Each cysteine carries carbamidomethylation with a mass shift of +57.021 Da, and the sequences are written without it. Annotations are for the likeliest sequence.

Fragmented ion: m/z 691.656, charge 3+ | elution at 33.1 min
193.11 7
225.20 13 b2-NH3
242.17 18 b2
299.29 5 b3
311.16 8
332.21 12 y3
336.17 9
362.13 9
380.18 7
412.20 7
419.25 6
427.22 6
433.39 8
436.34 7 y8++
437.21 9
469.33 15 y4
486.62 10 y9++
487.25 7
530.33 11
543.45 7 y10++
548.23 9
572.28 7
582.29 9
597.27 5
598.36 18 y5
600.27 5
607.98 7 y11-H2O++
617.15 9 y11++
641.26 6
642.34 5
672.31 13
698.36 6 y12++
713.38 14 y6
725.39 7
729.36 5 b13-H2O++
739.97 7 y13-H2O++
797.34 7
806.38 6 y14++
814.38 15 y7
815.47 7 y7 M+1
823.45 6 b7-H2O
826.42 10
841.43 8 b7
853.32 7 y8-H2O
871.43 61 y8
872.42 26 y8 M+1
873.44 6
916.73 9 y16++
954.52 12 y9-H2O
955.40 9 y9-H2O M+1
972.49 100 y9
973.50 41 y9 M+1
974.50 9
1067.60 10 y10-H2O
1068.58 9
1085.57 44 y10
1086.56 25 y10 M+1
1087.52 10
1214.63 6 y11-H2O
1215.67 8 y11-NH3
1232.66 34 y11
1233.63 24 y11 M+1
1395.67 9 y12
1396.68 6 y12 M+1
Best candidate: LQGYDTYFLTGTDEHGQK (very strong)
Modifications: none
Intensity explained: 75%
Cleavages seen: 13 of 17
Measured neutral mass: 2071.946 Da

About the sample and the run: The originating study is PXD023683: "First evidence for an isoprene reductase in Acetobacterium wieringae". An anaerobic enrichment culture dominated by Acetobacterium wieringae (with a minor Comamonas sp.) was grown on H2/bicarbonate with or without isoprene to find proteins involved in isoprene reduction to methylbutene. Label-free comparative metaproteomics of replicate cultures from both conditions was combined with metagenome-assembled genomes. The sample: organism: enrichment culture (Acetobacterium wieringae and Comamonas sp.); material: cells; medium: H2/bicarbonate minimal medium; treatment: isoprene; time: 10 days. Digested with trypsin. The fragmentation method was HCD, and the measurements were made on Orbitrap Fusion Lumos. Expect fragment mass errors of up to 0.5 m/z.